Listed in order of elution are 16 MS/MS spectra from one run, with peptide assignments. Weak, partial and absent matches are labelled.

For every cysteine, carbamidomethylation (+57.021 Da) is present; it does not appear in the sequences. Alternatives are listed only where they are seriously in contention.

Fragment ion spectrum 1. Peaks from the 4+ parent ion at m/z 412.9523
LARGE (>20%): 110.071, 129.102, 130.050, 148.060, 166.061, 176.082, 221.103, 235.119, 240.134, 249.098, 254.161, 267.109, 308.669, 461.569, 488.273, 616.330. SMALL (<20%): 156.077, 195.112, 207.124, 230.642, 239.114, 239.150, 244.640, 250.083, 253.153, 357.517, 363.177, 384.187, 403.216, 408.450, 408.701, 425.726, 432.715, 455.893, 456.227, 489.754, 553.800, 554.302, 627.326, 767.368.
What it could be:
  EHPRPHQPHQKEE [less likely, 25%]
  another sequence or form [more likely than not, 75%]
Peak assignments:
- immonium H, 110.071
- b2-H2O, 249.098
- y11(3+), 461.569
- int. HPRP, 488.273
- int. PRPHQ, 616.330
- b2, 267.109
- y1, 148.060
- int. HP, 235.119
- y1-H2O, 130.050
- int. PR, 254.161
- y6, 767.368
- int. HP-CO, 207.124
- y6(2+), 384.187
- a2, 239.114
- int. PHQ, 363.177
- p-NH3(4+), 408.701
- b7-H2O(2+), 432.715
- p-H2O(4+), 408.450

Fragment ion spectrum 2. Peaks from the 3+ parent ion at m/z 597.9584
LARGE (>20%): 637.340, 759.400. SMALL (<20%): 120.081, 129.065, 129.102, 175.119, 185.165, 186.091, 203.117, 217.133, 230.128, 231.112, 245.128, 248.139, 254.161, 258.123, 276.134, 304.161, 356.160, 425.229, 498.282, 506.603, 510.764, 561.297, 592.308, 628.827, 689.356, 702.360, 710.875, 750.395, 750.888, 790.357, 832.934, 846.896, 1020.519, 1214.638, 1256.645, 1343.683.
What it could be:
  VLFSREEGQQQGEQ(deam)R [about even, 55%]
  another sequence or form [about even, 45%]
Peak assignments:
- immonium F, 120.081
- y2, 304.161
- y13(2+), 790.357
- y1, 175.119
- a2, 185.165
- y14(2+), 846.896

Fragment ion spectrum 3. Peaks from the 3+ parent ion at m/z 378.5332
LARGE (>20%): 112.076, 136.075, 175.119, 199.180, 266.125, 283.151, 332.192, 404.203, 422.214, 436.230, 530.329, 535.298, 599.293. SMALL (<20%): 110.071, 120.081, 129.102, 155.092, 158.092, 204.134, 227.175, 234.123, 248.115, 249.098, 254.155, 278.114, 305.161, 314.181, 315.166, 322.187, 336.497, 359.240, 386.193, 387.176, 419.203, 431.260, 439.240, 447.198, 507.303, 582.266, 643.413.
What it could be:
  HQK(fo)IYNFR [highly likely, 90%]
Theoretical neutral mass: 1132.5778 Da
Share of listed intensity explained: 56%
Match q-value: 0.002
Peak assignments:
- immonium Y, 136.075
- b3, 422.214
- y4, 599.293
- y3, 436.230
- b3-H2O, 404.203
- b2, 266.125
- y1, 175.119
- b4, 535.298
- y2, 322.187
- immonium H, 110.071
- y3-NH3, 419.203
- immonium F, 120.081
- y2-NH3, 305.161
- y4-NH3, 582.266
- y1-NH3, 158.092
- a4, 507.303
- b2-H2O, 248.115
- b2-NH3, 249.098
- int. YN, 278.114

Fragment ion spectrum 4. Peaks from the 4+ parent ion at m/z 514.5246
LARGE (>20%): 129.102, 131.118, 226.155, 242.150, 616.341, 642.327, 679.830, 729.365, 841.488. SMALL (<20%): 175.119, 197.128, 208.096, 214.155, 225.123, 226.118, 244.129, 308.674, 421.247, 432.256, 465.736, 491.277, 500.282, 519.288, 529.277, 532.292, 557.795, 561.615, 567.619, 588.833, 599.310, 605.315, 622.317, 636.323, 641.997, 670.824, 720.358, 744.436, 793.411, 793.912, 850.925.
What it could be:
  LQLN(deam)KVDEN(deam)GTPKPSSLGR [highly likely, 85%]
  LQLNKVDEN(deam)GTPKPSSLGR with an M+1 precursor [less likely, 10%]
The 1 Da shift has two readings: isotope or deamidation.
Theoretical neutral mass: 2054.0644 Da
Share of listed intensity explained: 71%
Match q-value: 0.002
Peak assignments for the leading candidate:
- y6, 616.341
- int. PK, 226.155
- b2, 242.150
- y14(2+), 729.365
- y8, 841.488
- y13(2+), 679.830
- y6(2+), 308.674
- y16(3+), 567.619
- int. N(deam)K, 244.129
- b2-NH3, 225.123
- y8(2+), 421.247
- y17(3+), 605.315
- y5, 519.288
- y10-H2O(2+), 491.277
- y11(2+), 557.795
- y15(3+), 529.277
- y12(2+), 622.317
- y16(2+), 850.925
- y10(2+), 500.282
- y13-H2O(2+), 670.824
- a2, 214.155
- y6-NH3, 599.310
- y7, 744.436
- y1, 175.119
- y15(2+) isotope, 793.912
- y15(2+), 793.411
- y4, 432.256

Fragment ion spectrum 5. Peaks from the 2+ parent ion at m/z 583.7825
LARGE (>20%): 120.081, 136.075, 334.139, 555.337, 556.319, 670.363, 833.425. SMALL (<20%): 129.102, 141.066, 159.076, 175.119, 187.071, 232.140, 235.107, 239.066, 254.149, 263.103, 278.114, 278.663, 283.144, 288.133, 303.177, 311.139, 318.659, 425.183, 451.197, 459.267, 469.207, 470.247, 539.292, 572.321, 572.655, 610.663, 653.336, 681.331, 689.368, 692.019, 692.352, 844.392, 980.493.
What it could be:
  ADFYNPK(fo)AGR [highly likely, 90%]
Theoretical neutral mass: 1165.5516 Da
Share of listed intensity explained: 82%
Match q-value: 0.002
Peak assignments:
- y5, 556.319
- immonium F, 120.081
- y6, 670.363
- y7, 833.425
- immonium Y, 136.075
- b3, 334.139
- int. FY-CO, 283.144
- y8, 980.493
- y5(2+), 278.663
- b2, 187.071
- y3, 303.177
- int. FY, 311.139
- y2, 232.140
- int. YN, 278.114
- a2, 159.076
- int. DF-CO, 235.107
- y4, 459.267
- y1, 175.119
- y6-NH3, 653.336
- int. PK(fo), 254.149
- y5-NH3, 539.292
- int. DF, 263.103
- int. FYN, 425.183

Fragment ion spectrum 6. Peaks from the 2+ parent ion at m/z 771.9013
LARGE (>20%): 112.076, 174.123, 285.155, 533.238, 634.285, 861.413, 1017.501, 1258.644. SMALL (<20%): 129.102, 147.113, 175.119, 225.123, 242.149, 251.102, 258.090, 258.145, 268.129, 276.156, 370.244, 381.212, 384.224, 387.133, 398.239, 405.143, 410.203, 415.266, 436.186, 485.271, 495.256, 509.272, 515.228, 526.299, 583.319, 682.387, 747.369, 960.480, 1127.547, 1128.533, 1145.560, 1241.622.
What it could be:
  K(fo)QLQGVNLTPCEK [highly likely, 90%]
Theoretical neutral mass: 1541.7872 Da
Share of listed intensity explained: 78%
Peak assignments:
- y4, 533.238
- b2, 285.155
- y9, 1017.501
- y11, 1258.644
- y5, 634.285
- y7, 861.413
- b3, 398.239
- y10, 1145.560
- y10-NH3, 1128.533
- b2-NH3, 268.129
- a1, 129.102
- int. PCE, 387.133
- y3, 436.186
- y6, 747.369
- int. PC, 258.090
- y8, 960.480
- b4, 526.299
- int. QL, 242.149
- y4-H2O, 515.228
- y2, 276.156
- a3, 370.244
- b4-NH3, 509.272
- b5, 583.319
- y1, 147.113
- b3-NH3, 381.212
- b6, 682.387
- y10-H2O, 1127.547
- y11-NH3, 1241.622
- int. GVNL, 384.224
- y2-H2O, 258.145

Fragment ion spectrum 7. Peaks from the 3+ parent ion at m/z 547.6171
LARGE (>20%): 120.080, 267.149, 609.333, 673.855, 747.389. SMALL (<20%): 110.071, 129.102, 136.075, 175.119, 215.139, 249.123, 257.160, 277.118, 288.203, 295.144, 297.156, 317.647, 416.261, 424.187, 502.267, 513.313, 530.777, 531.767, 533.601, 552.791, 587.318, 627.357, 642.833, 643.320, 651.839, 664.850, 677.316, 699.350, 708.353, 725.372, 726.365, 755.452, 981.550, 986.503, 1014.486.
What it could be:
  FFEITPEKNPQLR + a sodium ion in place of a proton (+21.982 Da) (site open) [highly likely, 90%]
Peak assignments:
- immonium F, 120.080
- y11(2+), 673.855
- a2, 267.149
- y12(2+), 747.389
- y10(2+), 609.333
- y4, 513.313
- b2, 295.144
- y9(2+), 552.791
- y1, 175.119
- y8(2+), 502.267
- y11-H2O(2+), 664.850
- y5, 627.357
- y4(2+), 257.160
- b3, 424.187
- int. FE, 277.118
- y6, 755.452
- int. FE-CO, 249.123
- int. IT, 215.139
- y2, 288.203
- y3, 416.261
- y8-NH3, 986.503
- b8, 1014.486

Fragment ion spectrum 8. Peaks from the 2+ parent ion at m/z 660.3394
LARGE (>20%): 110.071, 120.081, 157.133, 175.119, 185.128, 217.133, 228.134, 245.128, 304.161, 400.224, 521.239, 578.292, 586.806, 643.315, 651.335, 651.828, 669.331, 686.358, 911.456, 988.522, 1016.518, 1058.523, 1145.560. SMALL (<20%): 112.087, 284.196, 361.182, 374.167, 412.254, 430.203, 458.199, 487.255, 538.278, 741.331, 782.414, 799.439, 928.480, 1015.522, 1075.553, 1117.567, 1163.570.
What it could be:
  FPFELPREER [almost certain, 99%]
Theoretical neutral mass: 1318.6670 Da
Share of listed intensity explained: 79%
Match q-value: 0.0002
Peak assignments:
- y9(2+), 586.806
- y2, 304.161
- y1, 175.119
- b8, 1016.518
- p-NH3(2+), 651.828
- immonium F, 120.081
- a2, 217.133
- y5-NH3, 669.331
- y8-NH3, 1058.523
- y6(2+), 400.224
- b2, 245.128
- p-H2O(2+), 651.335
- y9-NH3(2+), 578.292
- a8, 988.522
- b9, 1145.560
- y7-NH3, 911.456
- y5, 686.358
- b4, 521.239
- y8, 1075.553
- y6-NH3, 782.414
- int. PFE, 374.167
- y8(2+), 538.278
- a9, 1117.567
- y6, 799.439
- int. PFEL, 487.255
- immonium R-NH3, 112.087
- y7, 928.480

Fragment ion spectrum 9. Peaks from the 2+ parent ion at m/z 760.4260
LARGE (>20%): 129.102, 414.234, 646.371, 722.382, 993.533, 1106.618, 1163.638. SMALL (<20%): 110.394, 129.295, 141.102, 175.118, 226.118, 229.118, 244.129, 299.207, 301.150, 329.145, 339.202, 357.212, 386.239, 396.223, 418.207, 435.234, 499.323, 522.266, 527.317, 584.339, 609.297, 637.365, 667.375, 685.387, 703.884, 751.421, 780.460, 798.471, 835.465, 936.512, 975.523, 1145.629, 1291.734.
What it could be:
  LDKGIGTIISSPYR [almost certain, 99%]
Theoretical neutral mass: 1518.8406 Da
Share of listed intensity explained: 86%
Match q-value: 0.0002
Peak assignments:
- y9, 993.533
- y11, 1163.638
- y12(2+), 646.371
- y6, 722.382
- b4, 414.234
- y10, 1106.618
- y5, 609.297
- y8, 936.512
- y7, 835.465
- b5, 527.317
- int. DK, 244.129
- a5, 499.323
- p-H2O(2+), 751.421
- b4-H2O, 396.223
- y13(2+), 703.884
- y3, 435.234
- b3, 357.212
- y4, 522.266
- y9-H2O, 975.523
- y1, 175.118
- y3-NH3, 418.207
- y12-H2O(2+), 637.365
- b7, 685.387
- y11-H2O, 1145.629
- y12, 1291.734
- b3-H2O, 339.202
- b8, 798.471
- int. DKG, 301.150
- b6, 584.339
- int. KGI, 299.207
- b2, 229.118
- b8-H2O, 780.460
- b7-H2O, 667.375
- a4, 386.239

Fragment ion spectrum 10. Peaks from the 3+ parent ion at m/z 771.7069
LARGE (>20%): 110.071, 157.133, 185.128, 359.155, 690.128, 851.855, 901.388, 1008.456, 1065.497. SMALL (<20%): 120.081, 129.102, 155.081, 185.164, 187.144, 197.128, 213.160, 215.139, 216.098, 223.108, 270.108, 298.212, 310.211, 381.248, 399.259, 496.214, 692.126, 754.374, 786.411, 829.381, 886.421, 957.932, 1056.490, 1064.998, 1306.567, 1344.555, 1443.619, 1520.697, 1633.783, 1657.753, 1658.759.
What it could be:
  AILTLVNNDDRDSYNLHPGDA [highly likely, 90%]
Theoretical neutral mass: 2312.1033 Da
Share of listed intensity explained: 75%
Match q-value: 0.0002
Peak assignments:
- a2, 157.133
- y4, 359.155
- b2, 185.128
- immonium H, 110.071
- y18(2+), 1008.456
- y19(2+) isotope, 1065.497
- y16(2+), 901.388
- y15(2+), 851.855
- int. LT, 215.139
- y19(2+), 1064.998
- int. LT-CO, 187.144
- int. LV-CO, 185.164
- y5, 496.214
- y17(2+), 957.932
- b4-H2O, 381.248
- b3, 298.212
- b4, 399.259
- int. LT-H2O, 197.128
- int. PGD, 270.108
- y19-NH3(2+), 1056.490
- int. LV, 213.160
- int. PG, 155.081

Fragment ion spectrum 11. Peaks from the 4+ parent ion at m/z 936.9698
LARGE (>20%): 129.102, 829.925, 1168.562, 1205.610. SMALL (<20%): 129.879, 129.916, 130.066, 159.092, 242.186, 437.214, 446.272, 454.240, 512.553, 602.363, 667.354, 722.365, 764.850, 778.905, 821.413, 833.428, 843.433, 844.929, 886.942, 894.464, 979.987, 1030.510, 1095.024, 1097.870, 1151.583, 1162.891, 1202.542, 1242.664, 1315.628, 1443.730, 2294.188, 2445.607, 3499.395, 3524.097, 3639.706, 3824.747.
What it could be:
  LKPDNRIESEGGFIETWNPNNKPFQCAGVALSR [highly likely, 90%]
Theoretical neutral mass: 3743.8478 Da
Share of listed intensity explained: 56%
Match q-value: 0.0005
Peak assignments:
- y31(3+), 1168.562
- y15(2+), 829.925
- y11, 1205.610
- b2, 242.186
- y16(2+), 886.942
- y19(2+), 1095.024
- y29(3+), 1097.870
- y18(2+), 1030.510
- y15-NH3(2+), 821.413
- y17(2+), 979.987
- b14(2+), 778.905
- y8, 833.428
- int. PNNK, 454.240
- y6, 602.363
- y20(2+), 1151.583
- b13(2+), 722.365
- b15(2+), 843.433
- y12(2+), 667.354
- y4, 446.272
- b13, 1443.730
- immonium W, 159.092

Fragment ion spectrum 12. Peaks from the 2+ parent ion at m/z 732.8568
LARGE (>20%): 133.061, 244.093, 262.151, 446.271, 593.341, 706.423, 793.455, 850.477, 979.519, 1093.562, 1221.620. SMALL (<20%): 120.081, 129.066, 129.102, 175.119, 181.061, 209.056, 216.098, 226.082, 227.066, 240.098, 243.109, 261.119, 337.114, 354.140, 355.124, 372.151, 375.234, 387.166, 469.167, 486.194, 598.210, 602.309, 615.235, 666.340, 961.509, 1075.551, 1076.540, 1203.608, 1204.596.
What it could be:
  DQQNEGSIFAISR [almost certain, 99%]
Theoretical neutral mass: 1463.7005 Da
Share of listed intensity explained: 88%
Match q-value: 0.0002
Peak assignments:
- y8, 850.477
- y10, 1093.562
- b2, 244.093
- y5, 593.341
- y2, 262.151
- y9, 979.519
- y11, 1221.620
- y4, 446.271
- y6, 706.423
- y7, 793.455
- y3, 375.234
- y11-H2O(2+), 602.309
- y11-NH3, 1204.596
- b3, 372.151
- b2-NH3, 227.066
- b2-H2O, 226.082
- y1, 175.119
- b3-NH3, 355.124
- y10-NH3, 1076.540
- int. QN, 243.109
- b5, 615.235
- b3-H2O, 354.140
- y9-H2O, 961.509
- immonium F, 120.081
- b4-NH3, 469.167
- b4, 486.194
- a2, 216.098
- y11-H2O, 1203.608
- y10-H2O, 1075.551
- b5-NH3, 598.210
- y12-H2O(2+), 666.340

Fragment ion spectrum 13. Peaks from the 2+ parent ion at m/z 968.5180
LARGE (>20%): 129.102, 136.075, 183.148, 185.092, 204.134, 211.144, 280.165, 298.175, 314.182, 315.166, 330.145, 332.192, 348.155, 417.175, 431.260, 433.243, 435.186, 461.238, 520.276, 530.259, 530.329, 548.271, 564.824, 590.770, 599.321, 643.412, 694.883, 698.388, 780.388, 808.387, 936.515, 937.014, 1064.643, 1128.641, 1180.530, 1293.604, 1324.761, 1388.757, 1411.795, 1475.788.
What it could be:
  LPSYSPYPQM(ox)IIVVQGK [highly likely, 95%]
Theoretical neutral mass: 1935.0176 Da
Share of listed intensity explained: 95%
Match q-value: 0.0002
Peak assignments:
- y10, 1128.641
- y12, 1388.757
- y4, 431.260
- y3, 332.192
- y12-CH4SO, 1324.761
- y2, 204.134
- y10(2+), 564.824
- int. PSYS, 435.186
- b5, 548.271
- y10-CH4SO, 1064.643
- y3-NH3, 315.166
- b7, 808.387
- b3, 298.175
- int. PSY, 348.155
- p-CH4SO(2+) isotope, 937.014
- y5, 530.329
- b2, 211.144
- y13, 1475.788
- int. PS, 185.092
- int. PQM(ox)IIV, 698.388
- y12(2+), 694.883
- a4, 433.243
- p-CH4SO(2+), 936.515
- a5, 520.276
- b4, 461.238
- a2, 183.148
- b5-H2O, 530.259
- y1-H2O, 129.102
- b11, 1293.604
- y3-H2O, 314.182
- a7, 780.388
- y13-CH4SO, 1411.795
- b3-H2O, 280.165
- int. PQM(ox)II, 599.321
- immonium Y, 136.075
- b10, 1180.530
- y6, 643.412
- int. PSY-H2O, 330.145

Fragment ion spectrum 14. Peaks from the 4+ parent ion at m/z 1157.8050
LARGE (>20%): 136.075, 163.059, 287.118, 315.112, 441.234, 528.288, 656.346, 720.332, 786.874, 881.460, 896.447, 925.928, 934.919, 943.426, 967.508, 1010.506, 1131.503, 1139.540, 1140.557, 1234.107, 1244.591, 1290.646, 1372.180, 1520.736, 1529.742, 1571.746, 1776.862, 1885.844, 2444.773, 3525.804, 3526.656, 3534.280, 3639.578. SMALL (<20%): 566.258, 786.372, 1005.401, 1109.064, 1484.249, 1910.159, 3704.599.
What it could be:
  RPSYTN(deam)GPQEIYIQQGKGIFGMIYPGCPSTFEEPQQPQQR [highly likely, 85%]
  another sequence or form [less likely, 15%]
Theoretical neutral mass: 4627.1900 Da
Share of listed intensity explained: 72%
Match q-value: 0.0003
Peak assignments:
- y4, 528.288
- y7, 881.460
- b11, 1244.591
- b24(2+), 1372.180
- b6, 720.332
- y16(2+), 943.426
- y13, 1571.746
- b23(2+), 1290.646
- int. PGC, 315.112
- y7(2+), 441.234
- immonium Y, 136.075
- b13, 1520.736
- y9, 1139.540
- y5, 656.346
- y13(2+) isotope, 786.874
- b22(2+), 1234.107
- y16, 1885.844
- y16-NH3(2+), 934.919
- b10, 1131.503
- b15, 1776.862
- y8, 1010.506
- b10(2+), 566.258
- y13(2+), 786.372

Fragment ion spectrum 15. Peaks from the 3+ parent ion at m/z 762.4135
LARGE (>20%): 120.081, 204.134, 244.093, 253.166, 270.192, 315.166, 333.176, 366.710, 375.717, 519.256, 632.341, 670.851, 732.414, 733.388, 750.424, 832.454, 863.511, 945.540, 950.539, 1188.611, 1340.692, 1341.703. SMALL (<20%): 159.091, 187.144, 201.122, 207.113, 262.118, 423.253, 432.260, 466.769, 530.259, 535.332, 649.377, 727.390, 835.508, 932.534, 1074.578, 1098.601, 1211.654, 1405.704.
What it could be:
  IRPPANTLSFNELVTLWEGK [almost certain, 99%]
Theoretical neutral mass: 2284.2216 Da
Share of listed intensity explained: 96%
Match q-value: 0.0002
Peak assignments:
- immonium F, 120.081
- y6, 733.388
- y7, 832.454
- b7, 750.424
- y4, 519.256
- b9, 950.539
- b2-NH3, 253.166
- y2, 204.134
- y5, 632.341
- y8, 945.540
- b8, 863.511
- b12(2+), 670.851
- b7(2+), 375.717
- b12 isotope, 1341.703
- y3-H2O, 315.166
- b7-H2O, 732.414
- b2, 270.192
- b12, 1340.692
- y3, 333.176
- b7-H2O(2+), 366.710
- y10, 1188.611
- int. NE, 244.093
- y9, 1074.578
- b6, 649.377
- int. TLWE, 530.259
- immonium W, 159.091
- b8-H2O(2+), 423.253
- int. FN, 262.118
- b9-H2O(2+), 466.769
- b13(2+), 727.390
- a8, 835.508
- b11, 1211.654
- b9-H2O, 932.534
- b5, 535.332
- y12-NH3, 1405.704
- int. LS, 201.122
- b8(2+), 432.260

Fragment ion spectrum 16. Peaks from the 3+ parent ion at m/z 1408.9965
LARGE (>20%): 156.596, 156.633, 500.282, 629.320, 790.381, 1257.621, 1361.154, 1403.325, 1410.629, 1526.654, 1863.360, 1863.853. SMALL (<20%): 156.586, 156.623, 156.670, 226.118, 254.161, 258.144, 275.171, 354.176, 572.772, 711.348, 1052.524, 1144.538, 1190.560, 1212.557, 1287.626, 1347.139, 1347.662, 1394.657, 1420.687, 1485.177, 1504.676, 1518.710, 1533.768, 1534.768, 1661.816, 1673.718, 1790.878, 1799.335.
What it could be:
  RPSYTNAPQEIYIQQGSGIFGMIFPGCPSTFEEPQQK + a sodium ion in place of a proton (+21.982 Da) (site open) [about even, 40%]
  another sequence or form [about even, 60%]
Peak assignments:
- y4, 500.282
- b33(2+) isotope, 1863.853
- p-NH3(3+), 1403.325
- y13, 1526.654
- b33(2+), 1863.360
- b7, 790.381
- b11, 1257.621
- y5, 629.320
- b13 isotope, 1534.768
- y2, 275.171
- b13, 1533.768
- b10(2+), 572.772
- b10, 1144.538
- b12, 1420.687
- y14, 1673.718
- int. PQQ, 354.176
- y2-NH3, 258.144
- b2, 254.161
- int. PQ, 226.118
- b14, 1661.816
- b19(2+), 1052.524
- y10, 1212.557

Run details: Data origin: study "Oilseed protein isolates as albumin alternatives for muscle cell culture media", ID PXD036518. Alkaline extraction (pH 12.5), acid precipitation (pH 4.5), resolubilization at pH 7.2, 3 kDa ultrafiltration; DTT/IAA, S-trap trypsin digestion; nanoLC C18 100-min gradient, Orbitrap Exploris 480 DDA. Protein cleavage by trypsin. The measurements used Orbitrap Exploris 480 as the mass spectrometer and HCD for fragmentation.